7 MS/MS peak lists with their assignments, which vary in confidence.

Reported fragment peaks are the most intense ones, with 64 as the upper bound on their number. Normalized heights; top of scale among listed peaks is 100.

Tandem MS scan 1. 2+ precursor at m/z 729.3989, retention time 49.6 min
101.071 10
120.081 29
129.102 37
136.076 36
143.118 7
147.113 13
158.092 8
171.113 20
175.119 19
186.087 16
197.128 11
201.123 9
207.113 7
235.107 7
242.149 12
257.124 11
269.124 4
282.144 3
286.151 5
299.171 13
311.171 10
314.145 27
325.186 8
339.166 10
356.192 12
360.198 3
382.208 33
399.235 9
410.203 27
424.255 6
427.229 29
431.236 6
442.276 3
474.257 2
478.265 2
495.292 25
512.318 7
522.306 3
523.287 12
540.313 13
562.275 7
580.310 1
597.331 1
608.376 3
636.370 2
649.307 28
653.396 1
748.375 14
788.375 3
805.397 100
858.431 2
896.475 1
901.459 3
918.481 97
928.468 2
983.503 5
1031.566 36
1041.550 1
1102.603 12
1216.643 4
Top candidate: LGANAILGVSLAC[Carbamidomethyl]AQ
Confidence: 99%
Molecular formula: C62H108N18O20S
Bond coverage: 9 of 14
Ion assignments:
- 101.07: imm. Q
- 143.12: a2+
- 158.09: AN-CO internal
- 171.11: b2+
- 186.09: AN internal
- 201.12: SL internal
- 242.15: b3+
- 299.17: NAI internal
- 339.17: b4-NH3+
- 356.19: b4+
- 399.24: a5+
- 410.20: b5-NH3+
- 427.23: b5+
- 522.31: b6-H2O+
- 523.29: b6-NH3+
- 540.31: b6+
- 562.28: y5+
- 636.37: b7-NH3+
- 649.31: y6+
- 653.40: b7+
- 748.38: y7+
- 788.38: y8-NH3+
- 805.40: y8+
- 901.46: y9-NH3+
- 918.48: y9+
- 1031.57: y10+
- 1102.60: y11+
- 1216.64: y12+

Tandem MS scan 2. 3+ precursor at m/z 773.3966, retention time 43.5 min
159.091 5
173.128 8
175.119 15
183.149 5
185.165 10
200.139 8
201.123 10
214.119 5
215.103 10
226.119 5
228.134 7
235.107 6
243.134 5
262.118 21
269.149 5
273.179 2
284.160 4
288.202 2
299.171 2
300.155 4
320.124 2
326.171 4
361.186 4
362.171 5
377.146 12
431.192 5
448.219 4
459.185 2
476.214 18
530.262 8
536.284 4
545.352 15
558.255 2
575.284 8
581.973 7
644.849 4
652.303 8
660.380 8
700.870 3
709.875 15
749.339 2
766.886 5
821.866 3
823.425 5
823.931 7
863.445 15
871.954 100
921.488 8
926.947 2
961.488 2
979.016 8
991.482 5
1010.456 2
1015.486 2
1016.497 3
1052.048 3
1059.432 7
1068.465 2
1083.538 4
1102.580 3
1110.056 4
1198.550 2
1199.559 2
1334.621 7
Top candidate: VDFNVPLDENGKITDDTRIR isolated at M+1
Confidence: 99%
Molecular formula: C99H161N29O35
Bond coverage: 11 of 19
Ion assignments:
- 175.12: y1+
- 214.12: NV internal
- 215.10: b2+
- 262.12: FN internal
- 273.18: y4++
- 288.20: y2+
- 326.17: PLD internal
- 361.19: FNV internal
- 362.17: b3+
- 377.15: DFN internal
- 448.22: a4+
- 459.19: b4-NH3+
- 476.21: b4+
- 545.35: y4+
- 558.26: b5-NH3+
- 575.28: b5+
- 644.85: y11++
- 660.38: y5+
- 766.89: y13++
- 823.43: y14++
- 823.93: y14++ M+1
- 863.45: y15-NH3++
- 871.95: y15++
- 921.49: y16++
- 1015.49: b18++
- 1052.05: y18++

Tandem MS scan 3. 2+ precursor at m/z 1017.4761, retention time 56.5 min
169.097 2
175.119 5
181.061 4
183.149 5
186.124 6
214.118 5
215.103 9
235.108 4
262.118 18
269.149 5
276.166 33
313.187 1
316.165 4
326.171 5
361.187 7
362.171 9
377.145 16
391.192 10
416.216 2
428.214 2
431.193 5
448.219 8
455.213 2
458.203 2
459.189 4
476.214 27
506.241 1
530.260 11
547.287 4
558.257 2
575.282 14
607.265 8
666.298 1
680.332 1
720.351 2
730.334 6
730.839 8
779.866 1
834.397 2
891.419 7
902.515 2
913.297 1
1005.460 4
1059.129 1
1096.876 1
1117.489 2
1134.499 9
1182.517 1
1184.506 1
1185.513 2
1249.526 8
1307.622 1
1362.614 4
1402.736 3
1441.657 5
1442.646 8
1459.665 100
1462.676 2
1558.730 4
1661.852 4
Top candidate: VDFNVPLDENGNITDDTR
Confidence: 75%
Ion assignments:
- 175.12: y1+
- 186.12: NV-CO internal
- 214.12: NV internal
- 215.10: b2+
- 262.12: FN internal
- 276.17: y2+
- 326.17: PLD internal
- 361.19: FNV internal
- 362.17: b3+
- 377.15: DFN internal
- 391.19: y3+
- 448.22: a4+
- 455.21: PLDE internal
- 458.20: b4-H2O+
- 459.19: b4-NH3+
- 476.21: b4+
- 547.29: a5+
- 558.26: b5-NH3+
- 575.28: b5+
- 607.27: y5+
- 720.35: y6+
- 730.33: y13++
- 730.84: y13++ M+1
- 779.87: y14++
- 834.40: y7+
- 891.42: y8+
- 1005.46: y9+
- 1134.50: y10+
- 1249.53: y11+
- 1362.61: y12+
- 1441.66: y13-H2O+
- 1442.65: y13-NH3+
- 1459.67: y13+
- 1558.73: y14+

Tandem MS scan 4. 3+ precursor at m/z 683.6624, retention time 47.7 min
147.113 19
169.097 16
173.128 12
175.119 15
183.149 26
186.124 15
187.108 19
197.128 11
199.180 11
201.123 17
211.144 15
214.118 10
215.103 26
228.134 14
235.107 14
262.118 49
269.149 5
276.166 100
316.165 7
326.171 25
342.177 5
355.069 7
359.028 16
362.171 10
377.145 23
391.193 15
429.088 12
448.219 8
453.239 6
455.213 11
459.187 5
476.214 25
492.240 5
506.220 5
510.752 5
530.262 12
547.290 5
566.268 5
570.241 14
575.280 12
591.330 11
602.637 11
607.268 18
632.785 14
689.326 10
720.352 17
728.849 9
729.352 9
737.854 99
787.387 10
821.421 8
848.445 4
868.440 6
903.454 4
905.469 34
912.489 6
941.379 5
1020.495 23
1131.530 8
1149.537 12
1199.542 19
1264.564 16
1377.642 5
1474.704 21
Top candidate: VDFNVPLDEN[Deamidated]GKITDDTR
Confidence: 99%
Molecular formula: C87H137N23O34
Bond coverage: 16 of 17
Ion assignments:
- 175.12: y1+
- 183.15: PL-CO internal
- 186.12: GK internal
- 187.11: a2+
- 197.13: VP internal
- 211.14: PL internal
- 214.12: NV internal
- 215.10: b2+
- 262.12: FN internal
- 276.17: y2+
- 326.17: PLD internal
- 362.17: b3+
- 377.15: DFN internal
- 391.19: y3+
- 448.22: a4+
- 453.24: y8++
- 455.21: PLDE internal
- 459.19: b4-NH3+
- 476.21: b4+
- 506.22: y4+
- 510.75: y9++
- 547.29: a5+
- 566.27: y10-H2O++
- 570.24: PLDEN[Deamidated] internal
- 575.28: b5+
- 607.27: y5+
- 632.79: y11++
- 689.33: y12++
- 720.35: y6+
- 728.85: y13-H2O++
- 729.35: y13-H2O++ M+1
- 737.85: y13++
- 787.39: y14++
- 848.45: y7+
- 905.47: y8+
- 1020.50: y9+
- 1131.53: y10-H2O+
- 1149.54: y10+
- 1264.56: y11+
- 1377.64: y12+
- 1474.70: y13+

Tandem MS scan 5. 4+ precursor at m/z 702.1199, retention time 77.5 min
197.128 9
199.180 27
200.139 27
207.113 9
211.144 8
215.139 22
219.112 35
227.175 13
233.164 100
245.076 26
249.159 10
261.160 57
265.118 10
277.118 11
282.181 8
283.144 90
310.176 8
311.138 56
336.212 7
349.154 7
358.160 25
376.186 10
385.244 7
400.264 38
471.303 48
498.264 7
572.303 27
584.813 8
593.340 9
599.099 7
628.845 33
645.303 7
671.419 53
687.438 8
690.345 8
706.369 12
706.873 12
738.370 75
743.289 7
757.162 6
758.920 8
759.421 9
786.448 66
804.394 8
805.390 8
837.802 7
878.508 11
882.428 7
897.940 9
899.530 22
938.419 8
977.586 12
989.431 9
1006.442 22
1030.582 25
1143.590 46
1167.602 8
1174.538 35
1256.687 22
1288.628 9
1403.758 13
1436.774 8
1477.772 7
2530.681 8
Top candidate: AFEEAEKNSPAIIFIDEIDSIAPKR isolated at M+2
Confidence: 99%
Molecular formula: C126H199N31O41
Bond coverage: 12 of 24
Ion assignments:
- 219.11: b2+
- 282.18: PAI internal
- 336.21: y6++
- 358.16: IDE internal
- 376.19: FID internal
- 400.26: y3+
- 471.30: y4+
- 572.30: y10++
- 628.85: y11++
- 671.42: y6+
- 758.92: y13++
- 759.42: y13++ M+1
- 786.45: y7+
- 899.53: y8+
- 1006.44: b9+
- 1143.59: y10+
- 1174.54: b11+
- 1256.69: y11+
- 1403.76: y12+

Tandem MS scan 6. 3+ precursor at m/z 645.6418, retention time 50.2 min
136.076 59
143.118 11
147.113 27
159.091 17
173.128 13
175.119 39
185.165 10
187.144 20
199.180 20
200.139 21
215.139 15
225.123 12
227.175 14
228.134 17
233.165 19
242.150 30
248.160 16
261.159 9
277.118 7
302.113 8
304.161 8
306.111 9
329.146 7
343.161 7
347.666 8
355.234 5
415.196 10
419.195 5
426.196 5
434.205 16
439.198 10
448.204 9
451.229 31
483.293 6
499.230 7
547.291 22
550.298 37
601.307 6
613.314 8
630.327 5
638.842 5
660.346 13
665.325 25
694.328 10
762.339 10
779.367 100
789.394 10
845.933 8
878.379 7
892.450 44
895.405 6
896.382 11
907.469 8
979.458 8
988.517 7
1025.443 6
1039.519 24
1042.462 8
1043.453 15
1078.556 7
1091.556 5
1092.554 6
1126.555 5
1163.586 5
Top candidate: KSM[Oxidation]N[Deamidated]IMSSFVNDLFER
Confidence: 55%
Other possibilities: KSMNIM[Oxidation]SSFVNDLFER isolated at M+1 10%; KSM[Oxidation]NIMSSFVNDLFER isolated at M+1 5%
Ion assignments for the first candidate:
- 175.12: y1+
- 304.16: y2+
- 306.11: MSS internal
- 329.15: VND internal
- 343.16: NDL internal
- 419.20: IMSS internal
- 434.21: y3-NH3+
- 451.23: y3+
- 547.29: y4-NH3+
- 878.38: b8-H2O+
- 892.45: y7+
- 896.38: b8+
- 979.46: b9-CH4SO+
- 1025.44: b9-H2O+
- 1039.52: y8+
- 1043.45: b9+
- 1126.56: y9+

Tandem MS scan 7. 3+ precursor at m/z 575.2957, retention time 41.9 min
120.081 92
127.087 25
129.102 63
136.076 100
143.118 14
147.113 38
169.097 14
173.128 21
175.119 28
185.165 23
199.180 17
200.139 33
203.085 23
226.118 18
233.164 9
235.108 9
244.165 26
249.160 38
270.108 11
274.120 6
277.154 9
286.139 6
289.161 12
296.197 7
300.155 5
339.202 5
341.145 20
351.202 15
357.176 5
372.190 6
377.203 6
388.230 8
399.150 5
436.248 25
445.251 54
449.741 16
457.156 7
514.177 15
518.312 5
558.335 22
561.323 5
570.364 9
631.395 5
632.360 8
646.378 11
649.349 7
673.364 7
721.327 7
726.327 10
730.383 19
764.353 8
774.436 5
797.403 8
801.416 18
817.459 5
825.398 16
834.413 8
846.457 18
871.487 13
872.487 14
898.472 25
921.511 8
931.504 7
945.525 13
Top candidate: VIGPDEDVPAGDIGVGGR isolated at M+1
Confidence: 99%
Molecular formula: C73H119N21O27
Bond coverage: 10 of 17
Ion assignments:
- 175.12: y1+
- 185.17: a2+
- 226.12: PAG internal
- 270.11: GPD internal
- 286.14: GDI internal
- 289.16: y3+
- 341.15: PAGD internal
- 357.18: AGDI internal
- 388.23: y4+
- 399.15: GPDE internal
- 445.25: y5+
- 449.74: y10++
- 457.16: PDED internal
- 558.34: y6+
- 673.36: y7+
- 726.33: b7+
- 730.38: y8+
- 797.40: a8+
- 801.42: y9+
- 825.40: b8+
- 898.47: y10+

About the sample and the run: Protein digestion was performed with trypsin. Mass spectrometer used: Q Exactive HF.